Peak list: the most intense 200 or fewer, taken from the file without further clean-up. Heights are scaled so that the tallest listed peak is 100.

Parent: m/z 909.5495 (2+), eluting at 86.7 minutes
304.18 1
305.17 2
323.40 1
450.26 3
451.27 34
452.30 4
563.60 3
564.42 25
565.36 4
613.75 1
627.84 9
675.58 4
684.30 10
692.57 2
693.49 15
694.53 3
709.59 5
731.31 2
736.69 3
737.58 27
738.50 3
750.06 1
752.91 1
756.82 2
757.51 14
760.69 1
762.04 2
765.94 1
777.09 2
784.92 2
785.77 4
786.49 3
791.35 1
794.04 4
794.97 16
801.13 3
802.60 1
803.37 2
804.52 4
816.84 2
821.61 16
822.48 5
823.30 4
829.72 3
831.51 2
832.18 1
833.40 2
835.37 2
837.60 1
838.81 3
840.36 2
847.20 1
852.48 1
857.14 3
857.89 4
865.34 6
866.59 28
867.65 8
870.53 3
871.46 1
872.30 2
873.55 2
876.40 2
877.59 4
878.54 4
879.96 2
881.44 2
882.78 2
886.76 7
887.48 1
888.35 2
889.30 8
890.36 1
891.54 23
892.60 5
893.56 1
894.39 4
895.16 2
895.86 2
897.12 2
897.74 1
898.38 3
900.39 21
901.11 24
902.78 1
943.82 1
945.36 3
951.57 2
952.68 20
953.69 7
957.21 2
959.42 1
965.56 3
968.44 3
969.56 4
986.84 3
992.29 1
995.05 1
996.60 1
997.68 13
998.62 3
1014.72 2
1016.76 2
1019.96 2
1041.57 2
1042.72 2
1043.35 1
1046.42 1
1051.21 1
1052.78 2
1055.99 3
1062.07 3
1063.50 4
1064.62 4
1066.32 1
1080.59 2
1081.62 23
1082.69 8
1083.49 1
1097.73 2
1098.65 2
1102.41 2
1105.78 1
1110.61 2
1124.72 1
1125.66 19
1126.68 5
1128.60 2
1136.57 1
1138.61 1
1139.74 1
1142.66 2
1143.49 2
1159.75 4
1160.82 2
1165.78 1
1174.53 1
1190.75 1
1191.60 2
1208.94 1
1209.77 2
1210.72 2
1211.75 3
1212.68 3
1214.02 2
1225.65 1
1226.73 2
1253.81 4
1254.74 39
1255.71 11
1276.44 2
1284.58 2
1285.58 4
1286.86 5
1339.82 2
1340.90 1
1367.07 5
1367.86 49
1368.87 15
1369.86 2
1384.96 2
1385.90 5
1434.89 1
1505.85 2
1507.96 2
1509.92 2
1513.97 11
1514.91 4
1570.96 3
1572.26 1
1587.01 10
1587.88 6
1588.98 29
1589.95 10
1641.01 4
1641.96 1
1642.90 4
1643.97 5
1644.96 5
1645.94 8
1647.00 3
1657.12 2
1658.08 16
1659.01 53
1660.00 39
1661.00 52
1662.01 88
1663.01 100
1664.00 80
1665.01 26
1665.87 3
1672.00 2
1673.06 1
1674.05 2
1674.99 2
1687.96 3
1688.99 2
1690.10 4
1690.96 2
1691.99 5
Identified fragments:
y1 +K[TMTpro]	451.27
y2 +L	564.42
y3 +E	693.49
y4 +Q	821.61
y5 +M	952.68
y6 +E	1081.62
b1 +[TMTpro]-K[TMTpro]	737.58
b2 +E	866.59
b3 +M	997.68
b4 +Q	1125.66
b5 +E	1254.74
b5++	627.84
b6 +L	1367.86
y4-NH3	804.52
a1	709.59
a3	969.56
a4	1097.73
a6	1339.82
precursor-H2O++	900.39
y1 M+1	452.30
y2 M+1	565.36
y3 M+1	694.53
b1 M+1	738.50
y4 M+1	822.48
b2 M+1	867.65
y5 M+1	953.69
b3 M+1	998.62
y6 M+1	1082.69
b4 M+1	1126.68
b5 M+1	1255.71
b6 M+1	1368.87
Candidate: [TMTpro]-K[TMTpro]EMQELK[TMTpro]
Estimated confidence: 0.98
Modifications: a TMTpro tag on the N-terminus, a TMTpro tag on K1 and a TMTpro tag on K7
Calculated monoisotopic mass: 1817.0902 Da
Intensity explained: 31%
Order not shown by the fragments: none

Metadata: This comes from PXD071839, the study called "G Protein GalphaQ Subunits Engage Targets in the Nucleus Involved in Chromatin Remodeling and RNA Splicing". Sample: Homo sapiens. Conditions of this sample: strain: HEK293A; material: cells; extract: streptavidin pulldown of biotinylated proteins; multiplexed conditions: Galphaq(Q209L)-TurboID, Galphaq(wild type)-TurboID, TurboID-CaaX control. The proteins had been digested by trypsin. Spectra were recorded on Orbitrap Fusion using CID fragmentation. MS2 resolution: low (0.5 m/z tolerance).